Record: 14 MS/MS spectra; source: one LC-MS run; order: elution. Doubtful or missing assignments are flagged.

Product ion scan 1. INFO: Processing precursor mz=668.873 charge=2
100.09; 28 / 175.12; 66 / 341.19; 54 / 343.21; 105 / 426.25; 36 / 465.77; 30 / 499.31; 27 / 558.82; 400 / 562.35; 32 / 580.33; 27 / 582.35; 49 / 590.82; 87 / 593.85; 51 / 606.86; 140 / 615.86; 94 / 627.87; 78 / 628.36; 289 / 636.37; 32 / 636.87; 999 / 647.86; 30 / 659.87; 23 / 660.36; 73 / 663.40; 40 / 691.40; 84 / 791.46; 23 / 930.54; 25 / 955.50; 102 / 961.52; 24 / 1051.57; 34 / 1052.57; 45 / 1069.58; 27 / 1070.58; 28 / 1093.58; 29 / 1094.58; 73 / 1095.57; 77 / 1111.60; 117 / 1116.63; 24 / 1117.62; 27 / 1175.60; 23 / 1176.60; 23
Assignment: (+304.21)-SGLEM(+15.99)RPAR, probability 0.90
Monoisotopic mass: 1335.7254 Da
From protein: Sorbin and SH3 domain-containing protein 1 (Sorbs1, Q62417)
Residues whose order the peaks leave open: S1-L3, P7-A8
Matched peaks:
m/z 175.12: y1
m/z 343.21: y3
m/z 499.31: y4
m/z 562.35: b3
m/z 582.35: y5-64
m/z 636.87: p-64(2+)
m/z 659.87: p-18(2+)
m/z 660.36: p-17(2+)
m/z 663.40: a4
m/z 691.40: b4
m/z 930.54: b6-64

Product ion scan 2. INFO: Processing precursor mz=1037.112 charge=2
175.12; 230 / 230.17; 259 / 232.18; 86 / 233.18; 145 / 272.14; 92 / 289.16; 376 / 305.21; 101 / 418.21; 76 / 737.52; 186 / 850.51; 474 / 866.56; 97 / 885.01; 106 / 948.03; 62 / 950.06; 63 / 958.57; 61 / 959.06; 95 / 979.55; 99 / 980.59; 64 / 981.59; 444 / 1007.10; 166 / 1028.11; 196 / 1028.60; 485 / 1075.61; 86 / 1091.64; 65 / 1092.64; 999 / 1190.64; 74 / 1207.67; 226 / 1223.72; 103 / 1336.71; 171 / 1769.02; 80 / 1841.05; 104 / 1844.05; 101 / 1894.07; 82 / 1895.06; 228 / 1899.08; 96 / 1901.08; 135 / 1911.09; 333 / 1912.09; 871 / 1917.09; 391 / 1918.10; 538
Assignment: (+304.21)-K(+304.21)EDIEK(+304.21)ENR, probability 0.99
Monoisotopic mass: 2072.2048 Da
From protein: Troponin I, cardiac muscle (Tnni3, P48787)
Residues whose order the peaks leave open: none
Matched peaks:
m/z 175.12: y1
m/z 272.14: y2-17
m/z 289.16: y2
m/z 305.21: intact tag
m/z 418.21: y3
m/z 737.52: b1
m/z 850.51: y4
m/z 866.56: b2
m/z 950.06: b8(2+)
m/z 979.55: y5
m/z 981.59: b3
m/z 1028.11: p-18(2+)
m/z 1028.60: p-17(2+)
m/z 1075.61: y6-17
m/z 1092.64: y6
m/z 1190.64: y7-17
m/z 1207.67: y7
m/z 1223.72: b5
m/z 1336.71: y8

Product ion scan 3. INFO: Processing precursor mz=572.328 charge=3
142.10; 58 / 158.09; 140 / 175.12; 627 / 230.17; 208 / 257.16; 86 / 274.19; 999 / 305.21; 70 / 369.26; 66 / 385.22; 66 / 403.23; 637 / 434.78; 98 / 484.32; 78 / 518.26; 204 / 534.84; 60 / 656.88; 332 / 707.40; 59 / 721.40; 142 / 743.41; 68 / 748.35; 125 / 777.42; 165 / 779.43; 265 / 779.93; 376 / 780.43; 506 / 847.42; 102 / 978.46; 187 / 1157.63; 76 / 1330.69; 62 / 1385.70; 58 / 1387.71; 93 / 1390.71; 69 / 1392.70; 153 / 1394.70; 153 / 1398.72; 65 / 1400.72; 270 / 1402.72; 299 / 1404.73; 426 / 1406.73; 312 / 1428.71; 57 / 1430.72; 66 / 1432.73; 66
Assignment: (+304.21)-K(+304.21)MVTEDEVR, probability 0.99
Monoisotopic mass: 1713.9581 Da
From protein: Large ribosomal subunit protein mL39 (Mrpl39, Q9JKF7)
Residues whose order the peaks leave open: none
Matched peaks:
m/z 158.09: y1-17
m/z 175.12: y1
m/z 257.16: y2-17
m/z 274.19: y2
m/z 305.21: intact tag
m/z 369.26: b1(2+)
m/z 385.22: y3-18
m/z 403.23: y3
m/z 434.78: b2(2+)
m/z 484.32: b3(2+)
m/z 518.26: y4
m/z 534.84: b4(2+)
m/z 656.88: b6(2+)
m/z 721.40: b7(2+)
m/z 748.35: y6
m/z 847.42: y7
m/z 978.46: y8

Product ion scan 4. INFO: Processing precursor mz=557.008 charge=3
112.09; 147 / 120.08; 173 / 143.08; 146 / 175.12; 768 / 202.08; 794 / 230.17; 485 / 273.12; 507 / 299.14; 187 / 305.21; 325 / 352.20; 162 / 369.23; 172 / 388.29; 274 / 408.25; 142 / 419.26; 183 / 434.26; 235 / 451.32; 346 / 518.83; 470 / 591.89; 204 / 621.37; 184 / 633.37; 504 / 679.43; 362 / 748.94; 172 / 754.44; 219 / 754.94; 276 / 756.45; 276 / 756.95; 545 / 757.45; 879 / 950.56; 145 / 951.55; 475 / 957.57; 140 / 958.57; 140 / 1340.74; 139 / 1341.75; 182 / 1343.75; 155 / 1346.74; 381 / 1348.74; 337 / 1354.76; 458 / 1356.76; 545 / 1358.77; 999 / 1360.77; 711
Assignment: (+304.21)-NQGK(+304.21)PLTFR, probability 0.90
Monoisotopic mass: 1667.9968 Da
From protein: Methylmalonic aciduria type A homolog, mitochondrial (Mmaa, Q8C7H1)
Residues whose order the peaks leave open: Q2-K4, P5-F8
Matched peaks:
m/z 112.09: imm(R-17)
m/z 120.08: imm(F)
m/z 175.12: y1
m/z 305.21: intact tag
m/z 419.26: b1
m/z 518.83: b4(2+)
m/z 633.37: y5

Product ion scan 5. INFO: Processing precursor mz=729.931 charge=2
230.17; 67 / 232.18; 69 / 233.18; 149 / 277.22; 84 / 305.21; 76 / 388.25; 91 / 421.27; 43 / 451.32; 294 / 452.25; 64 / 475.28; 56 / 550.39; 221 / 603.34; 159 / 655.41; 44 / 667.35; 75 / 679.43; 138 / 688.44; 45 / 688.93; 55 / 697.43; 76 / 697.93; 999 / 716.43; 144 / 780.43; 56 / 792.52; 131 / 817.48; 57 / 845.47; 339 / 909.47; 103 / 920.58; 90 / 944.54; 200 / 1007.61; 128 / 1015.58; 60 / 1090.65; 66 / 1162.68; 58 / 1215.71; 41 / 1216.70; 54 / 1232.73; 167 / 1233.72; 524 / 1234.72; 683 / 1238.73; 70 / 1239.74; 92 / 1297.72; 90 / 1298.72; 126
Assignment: (+304.21)-M(+15.99)SQLEVK(+304.21), probability 0.99
Monoisotopic mass: 1457.8409 Da
From protein: Desmoplakin (Dsp, E9Q557)
Residues whose order the peaks leave open: none
Matched peaks:
m/z 305.21: intact tag
m/z 388.25: y4-17(2+)
m/z 451.32: y1
m/z 452.25: b1
m/z 475.28: b2-64
m/z 550.39: y2
m/z 603.34: b3-64
m/z 667.35: b3
m/z 679.43: y3
m/z 697.93: p-64(2+)
m/z 716.43: b4-64
m/z 780.43: b4
m/z 792.52: y4
m/z 845.47: b5-64
m/z 909.47: b5
m/z 920.58: y5
m/z 944.54: b6-64
m/z 1007.61: y6

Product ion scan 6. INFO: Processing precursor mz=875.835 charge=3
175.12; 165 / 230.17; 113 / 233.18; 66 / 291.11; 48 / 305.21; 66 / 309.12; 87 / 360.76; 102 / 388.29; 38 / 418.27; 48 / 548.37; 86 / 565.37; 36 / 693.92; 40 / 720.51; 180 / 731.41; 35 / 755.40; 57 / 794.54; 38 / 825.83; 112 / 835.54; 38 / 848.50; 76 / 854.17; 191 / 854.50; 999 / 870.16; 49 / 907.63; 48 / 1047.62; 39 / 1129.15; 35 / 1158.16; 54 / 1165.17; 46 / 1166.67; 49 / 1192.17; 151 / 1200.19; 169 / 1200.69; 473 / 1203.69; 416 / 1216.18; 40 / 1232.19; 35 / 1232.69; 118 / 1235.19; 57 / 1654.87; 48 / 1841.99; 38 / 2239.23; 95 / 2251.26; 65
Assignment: (+304.21)-GK(+304.21)LSYTQQM(+15.99)EDLK(+304.21)R, probability 0.90
Monoisotopic mass: 2624.4778 Da
From protein: Myosin-6 (Myh6, Q02566)
Residues whose order the peaks leave open: G1-K2, S4-Q7, Q8-E10, L12-K13
Matched peaks:
m/z 175.12: y1
m/z 305.21: intact tag
m/z 360.76: y3(2+)
m/z 418.27: y4(2+)
m/z 693.92: b7(2+)
m/z 720.51: y3
m/z 794.54: b2
m/z 835.54: y4
m/z 854.50: p-64(3+)
m/z 870.16: p-17(3+)
m/z 907.63: b3
m/z 1047.62: y6-64
m/z 1654.87: y11-64
m/z 1841.99: b11-64

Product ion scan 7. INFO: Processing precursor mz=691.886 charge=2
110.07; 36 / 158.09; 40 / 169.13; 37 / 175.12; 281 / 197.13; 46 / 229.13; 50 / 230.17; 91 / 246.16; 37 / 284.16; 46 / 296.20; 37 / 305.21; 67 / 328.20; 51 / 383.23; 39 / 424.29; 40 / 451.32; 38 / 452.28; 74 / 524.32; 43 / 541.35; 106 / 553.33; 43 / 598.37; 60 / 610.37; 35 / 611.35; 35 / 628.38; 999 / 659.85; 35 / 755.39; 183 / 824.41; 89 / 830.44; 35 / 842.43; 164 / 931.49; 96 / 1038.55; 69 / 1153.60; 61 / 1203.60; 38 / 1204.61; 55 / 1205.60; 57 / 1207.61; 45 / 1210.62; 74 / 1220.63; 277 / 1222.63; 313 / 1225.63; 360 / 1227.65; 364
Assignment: (+304.21)-FTSDSPVVAR, probability 0.99
Monoisotopic mass: 1381.7526 Da
From protein: Smoothelin (Smtn, Q921U8)
Residues whose order the peaks leave open: S3-D4, P6-V7
Matched peaks:
m/z 158.09: y1-17
m/z 169.13: int. PV-28
m/z 175.12: y1
m/z 197.13: int. PV
m/z 229.13: y2-17
m/z 246.16: y2
m/z 284.16: int. SPV
m/z 296.20: int. PVV
m/z 305.21: intact tag
m/z 328.20: y3-17
m/z 383.23: int. SPVV
m/z 424.29: a1
m/z 452.28: b1
m/z 524.32: y5-17
m/z 541.35: y5
m/z 553.33: b2
m/z 610.37: y6-18
m/z 611.35: y6-17
m/z 628.38: y6
m/z 755.39: b4
m/z 824.41: b5-18
m/z 830.44: y8
m/z 842.43: b5
m/z 931.49: y9
m/z 1038.55: b7

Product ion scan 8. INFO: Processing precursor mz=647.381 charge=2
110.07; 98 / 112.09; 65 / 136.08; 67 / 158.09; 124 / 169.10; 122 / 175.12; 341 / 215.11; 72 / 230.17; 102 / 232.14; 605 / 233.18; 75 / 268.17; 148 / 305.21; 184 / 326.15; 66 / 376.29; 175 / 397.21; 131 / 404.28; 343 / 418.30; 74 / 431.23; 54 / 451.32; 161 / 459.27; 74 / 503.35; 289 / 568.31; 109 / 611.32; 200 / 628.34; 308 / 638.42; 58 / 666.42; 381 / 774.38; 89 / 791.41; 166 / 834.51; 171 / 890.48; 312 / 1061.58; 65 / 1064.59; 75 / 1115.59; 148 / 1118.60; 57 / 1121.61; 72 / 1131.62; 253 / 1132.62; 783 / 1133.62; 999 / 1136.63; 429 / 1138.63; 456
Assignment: (+304.21)-VVYPAVEGR, probability 0.99
Monoisotopic mass: 1292.7413 Da
From protein: 5'-nucleotidase (Nt5e, Q61503)
Residues whose order the peaks leave open: P4-A5, V6-E7
Matched peaks:
m/z 112.09: imm(R-17)
m/z 136.08: imm(Y)
m/z 158.09: y1-17
m/z 169.10: int. PA
m/z 175.12: y1
m/z 215.11: y2-17
m/z 232.14: y2
m/z 268.17: int. PAV
m/z 305.21: intact tag
m/z 376.29: a1
m/z 397.21: int. PAVE
m/z 404.28: b1
m/z 431.23: int. VYPA
m/z 503.35: b2
m/z 611.32: y6-17
m/z 628.34: y6
m/z 638.42: a3
m/z 666.42: b3
m/z 774.38: y7-17
m/z 791.41: y7
m/z 834.51: b5
m/z 890.48: y8

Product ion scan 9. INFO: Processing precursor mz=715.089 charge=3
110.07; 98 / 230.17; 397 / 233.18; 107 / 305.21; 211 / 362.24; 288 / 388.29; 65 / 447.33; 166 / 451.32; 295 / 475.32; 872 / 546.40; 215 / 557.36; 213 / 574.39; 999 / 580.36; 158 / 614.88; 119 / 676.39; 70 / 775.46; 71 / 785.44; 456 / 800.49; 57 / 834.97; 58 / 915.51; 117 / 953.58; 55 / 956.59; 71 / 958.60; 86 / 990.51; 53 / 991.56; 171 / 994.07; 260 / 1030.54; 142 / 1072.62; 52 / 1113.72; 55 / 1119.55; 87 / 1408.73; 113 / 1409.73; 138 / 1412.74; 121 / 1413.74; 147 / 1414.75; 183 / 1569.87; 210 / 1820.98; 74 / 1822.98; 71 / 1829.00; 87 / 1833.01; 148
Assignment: (+304.21)-GLVPEDDTK(+304.21)EK(+304.21), probability 0.99
Monoisotopic mass: 2142.2354 Da
From protein: Splicing factor 3A subunit 1 (Sf3a1, Q8K4Z5)
Residues whose order the peaks leave open: P4-E5, T8-K9
Matched peaks:
m/z 305.21: intact tag
m/z 362.24: b1
m/z 447.33: a2
m/z 451.32: y1
m/z 475.32: b2
m/z 546.40: a3
m/z 557.36: y4(2+)
m/z 574.39: b3
m/z 580.36: y2
m/z 614.88: y5(2+)
m/z 785.44: y8(2+)
m/z 800.49: b5
m/z 834.97: y9(2+)
m/z 915.51: b6
m/z 990.51: int. PEDDTK(+304.21)
m/z 1030.54: b7
m/z 1113.72: y4
m/z 1569.87: y8

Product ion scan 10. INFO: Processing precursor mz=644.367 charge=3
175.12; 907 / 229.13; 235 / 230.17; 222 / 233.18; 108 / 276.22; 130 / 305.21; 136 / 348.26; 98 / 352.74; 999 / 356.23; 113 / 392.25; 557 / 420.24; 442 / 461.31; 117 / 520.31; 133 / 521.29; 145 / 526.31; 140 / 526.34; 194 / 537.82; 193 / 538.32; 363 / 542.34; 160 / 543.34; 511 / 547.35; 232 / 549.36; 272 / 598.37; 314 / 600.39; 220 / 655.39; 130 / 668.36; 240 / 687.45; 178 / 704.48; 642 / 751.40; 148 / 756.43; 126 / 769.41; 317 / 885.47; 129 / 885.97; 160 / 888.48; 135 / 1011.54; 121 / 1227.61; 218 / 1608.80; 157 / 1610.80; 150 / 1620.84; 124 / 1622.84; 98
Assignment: (+304.21)-DTFTIETDPK(+304.21)R, probability 0.99
Monoisotopic mass: 1930.0657 Da
From protein: Cadherin-5 (Cdh5, P55284)
Residues whose order the peaks leave open: I5-E6, T7-D8, P9-K10
Matched peaks:
m/z 175.12: y1
m/z 305.21: intact tag
m/z 352.74: y3(2+)
m/z 392.25: a1
m/z 420.24: b1
m/z 521.29: b2
m/z 668.36: b3
m/z 687.45: y3-17
m/z 704.48: y3
m/z 751.40: b4-18
m/z 756.43: y10(2+)
m/z 769.41: b4
m/z 1011.54: b6
m/z 1227.61: b8

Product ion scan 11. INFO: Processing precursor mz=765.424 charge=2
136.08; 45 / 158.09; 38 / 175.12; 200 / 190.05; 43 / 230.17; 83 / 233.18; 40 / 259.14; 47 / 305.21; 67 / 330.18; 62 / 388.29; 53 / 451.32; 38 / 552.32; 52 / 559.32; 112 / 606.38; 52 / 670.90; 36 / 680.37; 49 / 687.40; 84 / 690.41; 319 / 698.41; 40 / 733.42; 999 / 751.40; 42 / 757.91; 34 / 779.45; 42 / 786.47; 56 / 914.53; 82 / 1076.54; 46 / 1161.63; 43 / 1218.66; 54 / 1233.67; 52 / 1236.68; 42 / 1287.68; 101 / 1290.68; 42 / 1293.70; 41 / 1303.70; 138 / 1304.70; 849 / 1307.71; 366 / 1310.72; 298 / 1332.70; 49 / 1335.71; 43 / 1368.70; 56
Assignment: (+42.01)-M(+15.99)EK(+304.21)VQYLTR, probability 0.90
Monoisotopic mass: 1528.8244 Da
From protein: Phospholamban (Pln, P61014)
Residues whose order the peaks leave open: Y6-T8
Matched peaks:
m/z 136.08: imm(Y)
m/z 158.09: y1-17
m/z 175.12: y1
m/z 190.05: b1
m/z 259.14: y2-17
m/z 305.21: intact tag
m/z 552.32: y4
m/z 606.38: y7(2+)
m/z 670.90: y8(2+)
m/z 680.37: y5
m/z 687.40: b3-64
m/z 733.42: p-64(2+)
m/z 751.40: b3
m/z 779.45: y6
m/z 786.47: b4-64
m/z 914.53: b5-64
m/z 1236.68: b7-18

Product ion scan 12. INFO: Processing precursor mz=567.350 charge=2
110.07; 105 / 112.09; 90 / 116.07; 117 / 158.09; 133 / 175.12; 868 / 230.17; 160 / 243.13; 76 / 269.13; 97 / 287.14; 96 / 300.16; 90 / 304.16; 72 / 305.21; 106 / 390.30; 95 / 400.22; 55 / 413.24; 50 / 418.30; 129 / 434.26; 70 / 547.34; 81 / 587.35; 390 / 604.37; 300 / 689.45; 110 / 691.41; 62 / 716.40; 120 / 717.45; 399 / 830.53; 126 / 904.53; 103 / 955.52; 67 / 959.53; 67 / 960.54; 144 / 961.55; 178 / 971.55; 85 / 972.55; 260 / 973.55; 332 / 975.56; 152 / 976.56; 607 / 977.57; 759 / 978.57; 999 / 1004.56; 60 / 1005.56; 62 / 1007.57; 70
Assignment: (+304.21)-IEGLIER, probability 0.50; (+304.21)-LEGLLER, probability 0.50
The I/L forms fit the peaks equally well.
Matched peaks, assuming the first:
m/z 112.09: imm(R-17)
m/z 158.09: y1-17
m/z 175.12: y1
m/z 287.14: y2-17
m/z 300.16: int. EGL
m/z 304.16: y2
m/z 305.21: intact tag
m/z 390.30: a1
m/z 400.22: y3-17
m/z 413.24: int. EGLI
m/z 418.30: b1
m/z 547.34: b2
m/z 587.35: y5
m/z 604.37: b3
m/z 689.45: a4
m/z 716.40: y6
m/z 717.45: b4
m/z 830.53: b5

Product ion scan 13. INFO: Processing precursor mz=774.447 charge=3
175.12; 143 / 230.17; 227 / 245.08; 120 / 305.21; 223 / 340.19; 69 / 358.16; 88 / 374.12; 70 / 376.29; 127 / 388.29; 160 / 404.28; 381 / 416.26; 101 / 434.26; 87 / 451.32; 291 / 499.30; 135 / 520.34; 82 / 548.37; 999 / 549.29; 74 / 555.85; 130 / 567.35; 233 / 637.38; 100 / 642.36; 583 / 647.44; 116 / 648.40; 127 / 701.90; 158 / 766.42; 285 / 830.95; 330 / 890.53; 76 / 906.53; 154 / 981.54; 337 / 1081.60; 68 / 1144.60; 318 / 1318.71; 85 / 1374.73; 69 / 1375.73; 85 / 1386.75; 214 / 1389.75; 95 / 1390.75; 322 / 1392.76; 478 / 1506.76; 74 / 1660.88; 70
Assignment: (+304.21)-EK(+304.21)MLYEEEIPK(+304.21), probability 0.99
Monoisotopic mass: 2320.3170 Da
From protein: Protein phosphatase 1 regulatory subunit 12B (Ppp1r12b, Q8BG95)
Residues whose order the peaks leave open: K2-M3
Matched peaks:
m/z 305.21: intact tag
m/z 340.19: int. EIP
m/z 434.26: b1
m/z 451.32: y1
m/z 499.30: b3(2+)
m/z 548.37: y2
m/z 555.85: b4(2+)
m/z 637.38: b5(2+)
m/z 701.90: b6(2+)
m/z 766.42: b7(2+)
m/z 830.95: b8(2+)
m/z 1660.88: b8

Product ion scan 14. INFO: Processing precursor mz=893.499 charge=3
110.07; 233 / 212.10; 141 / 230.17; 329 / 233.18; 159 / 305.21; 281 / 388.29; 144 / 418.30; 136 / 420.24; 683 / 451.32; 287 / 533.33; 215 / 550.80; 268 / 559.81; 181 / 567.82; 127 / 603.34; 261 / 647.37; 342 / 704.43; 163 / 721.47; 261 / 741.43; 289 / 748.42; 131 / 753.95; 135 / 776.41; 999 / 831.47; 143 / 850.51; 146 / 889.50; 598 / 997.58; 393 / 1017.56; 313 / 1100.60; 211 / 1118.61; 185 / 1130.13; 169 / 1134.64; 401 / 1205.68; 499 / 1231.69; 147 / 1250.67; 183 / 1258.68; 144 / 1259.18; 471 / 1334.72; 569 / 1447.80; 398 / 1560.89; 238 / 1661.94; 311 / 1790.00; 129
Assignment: (+304.21)-DLNELQTLIEAHFENRK(+304.21), probability 0.99
Monoisotopic mass: 2677.4685 Da
From protein: Troponin T, cardiac muscle (Tnnt2, P50752)
Residues whose order the peaks leave open: N15-R16
Matched peaks:
m/z 110.07: imm(H)
m/z 305.21: intact tag
m/z 420.24: b1
m/z 451.32: y1
m/z 533.33: b2
m/z 567.82: y6(2+)
m/z 603.34: y7(2+)
m/z 647.37: b3
m/z 721.47: y3
m/z 748.42: a4
m/z 776.41: b4
m/z 831.47: y11(2+)
m/z 850.51: y4
m/z 889.50: b5
m/z 997.58: y5
m/z 1017.56: b6
m/z 1100.60: b7-18
m/z 1118.61: b7
m/z 1130.13: y16(2+)
m/z 1134.64: y6
m/z 1205.68: y7
m/z 1231.69: b8
m/z 1334.72: y8
m/z 1447.80: y9
m/z 1560.89: y10
m/z 1661.94: y11
m/z 1790.00: y12

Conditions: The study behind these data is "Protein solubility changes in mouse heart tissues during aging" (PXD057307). Organism: Mus musculus. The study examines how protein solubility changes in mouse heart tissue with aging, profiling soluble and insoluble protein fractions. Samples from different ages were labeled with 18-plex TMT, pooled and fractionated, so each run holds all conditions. Sample conditions: material: heart tissue; fraction: 31. Cleavage enzyme: trypsin. Measured on Q Exactive HF (HCD).